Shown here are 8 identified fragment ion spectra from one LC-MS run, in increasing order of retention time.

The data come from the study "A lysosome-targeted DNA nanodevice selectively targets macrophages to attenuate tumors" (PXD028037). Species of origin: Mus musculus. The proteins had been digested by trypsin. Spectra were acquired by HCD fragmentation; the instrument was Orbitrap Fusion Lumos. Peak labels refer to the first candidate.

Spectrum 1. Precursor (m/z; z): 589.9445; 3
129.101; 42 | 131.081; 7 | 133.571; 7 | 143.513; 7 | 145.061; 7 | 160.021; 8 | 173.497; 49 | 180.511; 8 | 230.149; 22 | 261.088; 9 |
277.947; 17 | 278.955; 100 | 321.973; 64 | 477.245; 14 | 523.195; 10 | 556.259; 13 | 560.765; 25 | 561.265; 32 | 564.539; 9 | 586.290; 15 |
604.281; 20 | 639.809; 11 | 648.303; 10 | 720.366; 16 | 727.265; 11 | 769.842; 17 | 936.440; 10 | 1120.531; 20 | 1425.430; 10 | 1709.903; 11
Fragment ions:
230.149 b2
556.259 y15^3
560.765 y10^2
561.265 b5
604.281 y11^2
639.809 y12^2
648.303 b6
720.366 y6
769.842 y14^2
936.440 y8
1120.531 y10
Peptide candidates: {"TKEMASPSSESNESKR": "90%"}
Precursor neutral mass: 1766.812 Da

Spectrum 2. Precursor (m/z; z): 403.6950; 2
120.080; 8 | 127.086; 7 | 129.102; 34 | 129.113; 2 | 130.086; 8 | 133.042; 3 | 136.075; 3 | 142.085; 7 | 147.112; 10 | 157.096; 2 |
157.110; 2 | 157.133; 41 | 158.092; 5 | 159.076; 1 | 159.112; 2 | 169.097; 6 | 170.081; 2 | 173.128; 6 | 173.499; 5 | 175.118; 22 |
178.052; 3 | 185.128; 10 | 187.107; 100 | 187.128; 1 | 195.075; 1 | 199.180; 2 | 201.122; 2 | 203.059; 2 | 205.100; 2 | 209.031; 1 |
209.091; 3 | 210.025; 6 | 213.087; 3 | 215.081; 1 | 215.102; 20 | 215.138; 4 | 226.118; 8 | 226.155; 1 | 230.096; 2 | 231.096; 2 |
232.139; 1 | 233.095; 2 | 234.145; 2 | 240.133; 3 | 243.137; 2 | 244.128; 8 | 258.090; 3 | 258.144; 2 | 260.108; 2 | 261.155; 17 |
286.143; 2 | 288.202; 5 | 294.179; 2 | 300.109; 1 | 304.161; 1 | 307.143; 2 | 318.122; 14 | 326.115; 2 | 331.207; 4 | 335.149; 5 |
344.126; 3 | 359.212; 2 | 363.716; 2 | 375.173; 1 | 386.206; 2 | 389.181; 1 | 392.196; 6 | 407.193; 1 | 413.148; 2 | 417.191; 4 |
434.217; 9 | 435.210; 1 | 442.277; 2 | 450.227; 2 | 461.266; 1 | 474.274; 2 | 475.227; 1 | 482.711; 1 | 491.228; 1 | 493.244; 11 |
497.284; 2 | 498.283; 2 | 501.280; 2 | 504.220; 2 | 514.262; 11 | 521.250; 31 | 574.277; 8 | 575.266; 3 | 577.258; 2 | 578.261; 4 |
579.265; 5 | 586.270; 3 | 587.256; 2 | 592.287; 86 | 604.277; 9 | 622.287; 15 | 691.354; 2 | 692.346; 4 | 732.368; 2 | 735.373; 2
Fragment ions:
129.113 imm. R
133.042 imm. C(cam)
157.110 y1-H2O
158.092 y1-NH3
159.076 AS internal
175.118 y1
187.107 a2
215.102 b2
258.144 a3
260.108 VC(cam) internal
286.143 b3
318.122 y2-NH3
335.149 y2
417.191 y3-NH3
434.217 y3
504.220 y4-NH3
521.250 y4
574.277 y5-H2O
592.287 y5
691.354 y6
Peptide candidates: {"DVASVC(cam)R": "99%"}
Precursor neutral mass: 805.375 Da

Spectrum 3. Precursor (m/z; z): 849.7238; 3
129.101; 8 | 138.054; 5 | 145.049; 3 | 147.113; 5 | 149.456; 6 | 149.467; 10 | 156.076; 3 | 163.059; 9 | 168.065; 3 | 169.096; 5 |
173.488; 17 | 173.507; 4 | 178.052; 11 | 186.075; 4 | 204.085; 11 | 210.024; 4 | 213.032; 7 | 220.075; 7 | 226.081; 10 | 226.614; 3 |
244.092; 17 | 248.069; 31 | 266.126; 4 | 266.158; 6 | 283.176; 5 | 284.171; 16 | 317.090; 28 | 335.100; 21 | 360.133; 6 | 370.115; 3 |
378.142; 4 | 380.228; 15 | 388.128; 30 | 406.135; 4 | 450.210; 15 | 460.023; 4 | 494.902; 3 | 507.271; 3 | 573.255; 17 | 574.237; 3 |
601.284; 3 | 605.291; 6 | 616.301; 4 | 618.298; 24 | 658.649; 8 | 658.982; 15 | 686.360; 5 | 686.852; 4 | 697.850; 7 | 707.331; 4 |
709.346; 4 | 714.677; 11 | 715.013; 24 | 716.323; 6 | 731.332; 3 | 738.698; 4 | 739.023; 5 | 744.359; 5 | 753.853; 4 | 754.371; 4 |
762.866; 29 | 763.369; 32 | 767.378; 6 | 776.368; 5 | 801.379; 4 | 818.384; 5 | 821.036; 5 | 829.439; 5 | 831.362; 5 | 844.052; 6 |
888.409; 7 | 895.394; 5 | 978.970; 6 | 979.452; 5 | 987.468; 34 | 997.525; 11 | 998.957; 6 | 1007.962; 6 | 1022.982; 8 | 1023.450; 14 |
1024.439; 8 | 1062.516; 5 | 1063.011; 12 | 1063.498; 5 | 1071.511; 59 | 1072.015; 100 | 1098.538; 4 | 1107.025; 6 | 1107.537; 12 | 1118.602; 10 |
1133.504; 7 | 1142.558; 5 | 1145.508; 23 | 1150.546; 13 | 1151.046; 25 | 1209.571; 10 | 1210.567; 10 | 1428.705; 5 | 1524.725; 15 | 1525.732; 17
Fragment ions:
129.101 y1-H2O
147.113 y1
220.075 a2
248.069 b2
266.158 y2-H2O
283.176 PGK internal
284.171 y2
317.090 b3-H2O
335.100 b3
378.142 a4
380.228 PPGK internal
388.128 b4-H2O
406.135 b4
450.210 PSHQ internal
573.255 y10^2
574.237 b6
618.298 PAPSHQ internal
744.359 y6
753.853 y14-H2O^2
762.866 y14^2
763.369 y14^2+i
801.379 y7
818.384 y15-NH3^2
844.052 p-NH3^3
888.409 y8
987.468 y18^2
1022.982 y19^2
1062.516 y20-H2O^2
1063.011 y20-NH3^2
1071.511 y20^2
1072.015 y20^2+i
1107.025 y21^2
1145.508 y10
1150.546 y22^2
1151.046 y22^2+i
1524.725 y14
1525.732 y14+i
Peptide candidates: {"SC(cam)SAPAPSHQPPGKPC(cam)SGPAYEHK": "99%"}
Precursor neutral mass: 2546.150 Da

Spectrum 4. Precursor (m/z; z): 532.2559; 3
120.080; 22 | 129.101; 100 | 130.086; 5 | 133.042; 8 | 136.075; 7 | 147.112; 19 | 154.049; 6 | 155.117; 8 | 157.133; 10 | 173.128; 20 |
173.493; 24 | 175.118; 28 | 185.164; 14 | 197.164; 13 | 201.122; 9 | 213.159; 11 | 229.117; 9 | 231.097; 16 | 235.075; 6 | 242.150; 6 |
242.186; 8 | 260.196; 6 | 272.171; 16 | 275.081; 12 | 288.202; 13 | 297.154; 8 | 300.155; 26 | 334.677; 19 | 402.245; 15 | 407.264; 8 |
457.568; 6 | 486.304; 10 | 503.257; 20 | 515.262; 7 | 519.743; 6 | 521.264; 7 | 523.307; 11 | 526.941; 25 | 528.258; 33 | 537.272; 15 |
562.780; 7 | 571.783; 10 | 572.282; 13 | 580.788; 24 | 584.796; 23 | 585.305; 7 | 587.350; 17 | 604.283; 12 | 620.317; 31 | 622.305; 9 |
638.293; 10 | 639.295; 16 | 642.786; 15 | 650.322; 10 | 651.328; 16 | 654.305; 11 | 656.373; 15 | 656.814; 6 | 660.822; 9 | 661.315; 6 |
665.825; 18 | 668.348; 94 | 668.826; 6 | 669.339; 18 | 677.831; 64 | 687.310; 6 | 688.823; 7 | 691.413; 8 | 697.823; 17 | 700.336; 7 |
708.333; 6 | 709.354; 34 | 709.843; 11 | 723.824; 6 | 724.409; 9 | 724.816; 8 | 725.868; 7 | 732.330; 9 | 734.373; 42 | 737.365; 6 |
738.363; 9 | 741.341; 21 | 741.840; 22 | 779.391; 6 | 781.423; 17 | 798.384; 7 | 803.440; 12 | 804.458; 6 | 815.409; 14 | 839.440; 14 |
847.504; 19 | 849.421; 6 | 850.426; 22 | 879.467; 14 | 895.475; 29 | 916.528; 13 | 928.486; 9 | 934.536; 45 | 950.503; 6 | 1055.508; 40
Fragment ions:
120.080 imm. F
173.128 a2
175.118 y1
201.122 b2
272.171 y2
486.304 y4
537.272 y9^2
571.783 y10-H2O^2
572.282 y10-NH3^2
580.788 y10^2
587.350 y5
622.305 y11-CH4SO^2
654.305 y11^2
665.825 y12-CH4SO^2
688.823 y12-H2O^2
697.823 y12^2
724.409 y6
732.330 y13-H2O^2
741.341 y13^2
741.840 y13^2+i
839.440 y7
Peptide candidates: {"LSSM(ox)SSFDHTTLPR": "99%"}
Precursor neutral mass: 1593.746 Da
Likely interfering peptide: KSGVGNIFIK (2+), giving y1 147.112, y2 260.196, y3 407.264, b7 656.373, y6 691.413, b8 803.440, y8 847.504, b9 916.528, y9 934.536

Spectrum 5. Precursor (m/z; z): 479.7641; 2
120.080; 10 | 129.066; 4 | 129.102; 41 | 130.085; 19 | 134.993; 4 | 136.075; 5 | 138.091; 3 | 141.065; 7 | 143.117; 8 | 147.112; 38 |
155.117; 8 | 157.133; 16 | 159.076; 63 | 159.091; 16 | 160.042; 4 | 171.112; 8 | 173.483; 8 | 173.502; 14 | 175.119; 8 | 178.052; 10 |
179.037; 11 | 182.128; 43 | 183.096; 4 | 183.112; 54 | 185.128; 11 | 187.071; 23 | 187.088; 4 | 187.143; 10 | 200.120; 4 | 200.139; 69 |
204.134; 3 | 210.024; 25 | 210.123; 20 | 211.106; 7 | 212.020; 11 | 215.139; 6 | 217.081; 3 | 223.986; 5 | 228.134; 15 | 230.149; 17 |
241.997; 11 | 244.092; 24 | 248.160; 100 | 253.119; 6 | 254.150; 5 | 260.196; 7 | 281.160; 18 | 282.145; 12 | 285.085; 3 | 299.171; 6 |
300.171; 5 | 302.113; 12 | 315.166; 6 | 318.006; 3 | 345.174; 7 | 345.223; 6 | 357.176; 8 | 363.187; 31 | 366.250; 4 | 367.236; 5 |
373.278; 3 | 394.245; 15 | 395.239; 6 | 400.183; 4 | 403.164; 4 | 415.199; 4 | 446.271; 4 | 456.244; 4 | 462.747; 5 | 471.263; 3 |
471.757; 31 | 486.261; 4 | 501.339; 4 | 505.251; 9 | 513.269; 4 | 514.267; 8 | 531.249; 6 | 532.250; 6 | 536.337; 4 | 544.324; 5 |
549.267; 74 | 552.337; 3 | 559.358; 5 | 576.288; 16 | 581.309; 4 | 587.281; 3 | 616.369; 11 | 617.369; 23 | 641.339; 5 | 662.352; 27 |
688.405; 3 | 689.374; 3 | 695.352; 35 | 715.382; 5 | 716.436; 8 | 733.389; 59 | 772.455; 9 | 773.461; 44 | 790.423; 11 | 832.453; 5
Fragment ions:
129.102 y1-H2O
130.085 y1-NH3
147.112 y1
159.076 a2
187.071 b2
244.092 b3
260.196 y2
300.171 y5-NH3^2
373.278 y3
501.339 y4
616.369 y5
772.455 y7
Peptide candidates: {"DAGVDQLIK": "90%"}
Precursor neutral mass: 957.514 Da
Likely interfering peptide: QVALWDTK (2+), giving b2 228.134, y2 248.160, b3 299.171, y3 363.187, y4 549.267, y5 662.352, y6 733.389, y7 832.453

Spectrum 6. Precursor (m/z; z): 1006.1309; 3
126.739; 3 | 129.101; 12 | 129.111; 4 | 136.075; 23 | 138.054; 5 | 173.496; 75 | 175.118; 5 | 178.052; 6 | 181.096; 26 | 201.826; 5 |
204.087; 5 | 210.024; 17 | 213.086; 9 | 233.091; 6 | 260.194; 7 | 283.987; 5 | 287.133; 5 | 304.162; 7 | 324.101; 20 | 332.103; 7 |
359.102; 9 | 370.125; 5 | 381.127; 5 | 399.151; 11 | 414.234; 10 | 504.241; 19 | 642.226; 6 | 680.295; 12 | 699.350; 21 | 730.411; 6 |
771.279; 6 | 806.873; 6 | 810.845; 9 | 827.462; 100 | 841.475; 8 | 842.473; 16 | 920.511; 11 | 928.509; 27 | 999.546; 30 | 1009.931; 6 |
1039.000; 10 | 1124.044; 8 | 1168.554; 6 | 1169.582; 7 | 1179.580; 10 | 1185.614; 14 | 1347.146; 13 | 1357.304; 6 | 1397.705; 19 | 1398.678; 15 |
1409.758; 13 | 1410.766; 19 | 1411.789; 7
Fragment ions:
136.075 imm. Y
175.118 y1
213.086 DP internal
287.133 y2-NH3
304.162 y2
324.101 b2
332.103 C(cam)GN internal
381.127 b3
399.151 GEDP internal
414.234 y7^2
504.241 y4
642.226 b5
699.350 y13^2
730.411 y6
827.462 y7
928.509 y8
999.546 y9
1039.000 y19^2
1124.044 y21^2
1179.580 y22-NH3^2
1185.614 y11
1347.146 y25^2
1397.705 y13
Peptide candidates: {"YC(cam)GNFQAVHLQGEDPDGEATPLIAEER": "99%"}
Precursor neutral mass: 3015.371 Da

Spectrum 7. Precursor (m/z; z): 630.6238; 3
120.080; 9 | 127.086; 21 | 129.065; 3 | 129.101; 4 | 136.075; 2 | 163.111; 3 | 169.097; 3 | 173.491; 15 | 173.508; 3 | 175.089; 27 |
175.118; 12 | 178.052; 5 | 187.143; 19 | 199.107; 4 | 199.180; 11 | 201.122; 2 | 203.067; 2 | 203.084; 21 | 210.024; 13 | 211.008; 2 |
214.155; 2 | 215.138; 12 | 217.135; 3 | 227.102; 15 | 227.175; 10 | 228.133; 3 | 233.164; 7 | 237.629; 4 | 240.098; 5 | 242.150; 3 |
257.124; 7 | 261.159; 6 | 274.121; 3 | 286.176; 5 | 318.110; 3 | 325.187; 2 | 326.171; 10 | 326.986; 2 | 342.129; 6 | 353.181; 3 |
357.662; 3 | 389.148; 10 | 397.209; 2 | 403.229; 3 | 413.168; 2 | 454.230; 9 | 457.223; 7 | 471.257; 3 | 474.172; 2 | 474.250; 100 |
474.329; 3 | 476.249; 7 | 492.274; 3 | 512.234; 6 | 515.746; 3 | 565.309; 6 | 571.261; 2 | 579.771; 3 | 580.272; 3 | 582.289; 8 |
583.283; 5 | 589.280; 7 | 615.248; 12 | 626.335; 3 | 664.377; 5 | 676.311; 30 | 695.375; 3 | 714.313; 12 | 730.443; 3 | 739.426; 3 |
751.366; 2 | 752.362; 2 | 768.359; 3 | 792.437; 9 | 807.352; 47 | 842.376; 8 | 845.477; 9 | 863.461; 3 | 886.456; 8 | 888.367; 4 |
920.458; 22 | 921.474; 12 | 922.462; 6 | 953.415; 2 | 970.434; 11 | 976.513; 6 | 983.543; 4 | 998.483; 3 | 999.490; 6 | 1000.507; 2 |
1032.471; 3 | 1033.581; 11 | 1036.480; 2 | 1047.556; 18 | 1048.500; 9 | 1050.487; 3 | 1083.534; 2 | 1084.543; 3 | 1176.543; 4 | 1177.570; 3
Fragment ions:
169.097 PA internal
175.089 a2
175.118 y1
199.107 PE-CO internal
203.067 SD internal
203.084 b2
214.155 QI-CO internal
227.102 PE internal
228.133 VQ internal
237.629 y4^2
242.150 QI internal
257.124 QQ internal
274.121 b3
326.171 PEV internal
342.129 DPE internal
389.148 b4
413.168 ADPE internal
454.230 PEVQ internal
457.223 y4-NH3
474.250 y4
515.746 y9-H2O^2
571.261 y5-H2O
579.771 y10-H2O^2
580.272 y10-NH3^2
582.289 PEVQQ internal
589.280 y5
615.248 b6
676.311 y6
695.375 PEVQQI internal
714.313 b7
751.366 y13^2
807.352 y7
842.376 b8
953.415 b9-NH3
970.434 b9
1048.500 y9
1083.534 b10
1084.543 b10+i
1176.543 y10
Peptide candidates: {"AMADPEVQQIMSDPAMR": "99%"}
Precursor neutral mass: 1888.850 Da
Likely interfering peptide: LLLGAGAVAYGVR (2+), giving b2 227.175, y5 565.309, y6 664.377, y8 792.437, y11 1033.581

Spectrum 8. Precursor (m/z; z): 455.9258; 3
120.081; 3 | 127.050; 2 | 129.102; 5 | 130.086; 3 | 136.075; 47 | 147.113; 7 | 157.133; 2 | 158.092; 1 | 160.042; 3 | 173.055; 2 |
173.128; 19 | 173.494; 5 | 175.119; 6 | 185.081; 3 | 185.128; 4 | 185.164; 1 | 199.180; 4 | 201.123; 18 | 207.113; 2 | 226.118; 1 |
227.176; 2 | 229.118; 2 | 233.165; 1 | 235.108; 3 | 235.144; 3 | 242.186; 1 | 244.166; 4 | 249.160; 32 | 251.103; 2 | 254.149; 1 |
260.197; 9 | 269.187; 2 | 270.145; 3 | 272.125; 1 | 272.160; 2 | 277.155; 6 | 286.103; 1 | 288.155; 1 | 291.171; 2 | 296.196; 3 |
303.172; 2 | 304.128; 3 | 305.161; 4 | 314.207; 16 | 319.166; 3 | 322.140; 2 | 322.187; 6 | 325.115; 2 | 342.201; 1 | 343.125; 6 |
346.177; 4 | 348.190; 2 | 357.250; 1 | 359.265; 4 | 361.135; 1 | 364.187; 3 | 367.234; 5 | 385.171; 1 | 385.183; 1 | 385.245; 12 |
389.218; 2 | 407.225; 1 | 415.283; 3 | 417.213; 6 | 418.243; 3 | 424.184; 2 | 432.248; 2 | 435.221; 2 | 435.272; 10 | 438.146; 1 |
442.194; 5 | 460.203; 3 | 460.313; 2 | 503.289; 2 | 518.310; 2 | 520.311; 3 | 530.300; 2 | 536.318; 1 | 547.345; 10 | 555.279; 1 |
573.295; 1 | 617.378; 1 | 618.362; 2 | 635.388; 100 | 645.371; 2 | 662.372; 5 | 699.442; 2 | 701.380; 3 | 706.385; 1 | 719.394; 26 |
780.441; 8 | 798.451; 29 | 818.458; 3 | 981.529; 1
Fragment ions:
129.102 y1-H2O
130.086 y1-NH3
136.075 imm. Y
147.113 y1
173.128 a2
201.123 b2
242.186 y2-H2O
260.197 y2
270.145 STV-H2O internal
272.125 VGD internal
288.155 STV internal
296.196 b3-H2O
314.207 b3
348.190 IAY internal
357.250 a4
359.265 y3
361.135 GDST internal
367.234 b4-H2O
385.245 b4
389.218 y11^3
460.313 y4
530.300 b5-H2O
547.345 y5
662.372 y6
701.380 y7-H2O
719.394 y7
818.458 y8
981.529 y9
Peptide candidates: {"SLIAYVGDSTVLK": "99%"}
Precursor neutral mass: 1364.756 Da
Likely interfering peptide: LYSLLFR (2+), giving y1 175.119, b2 277.155, y2 322.187, b3 364.187, y3 435.272, y5 635.388, y6 798.451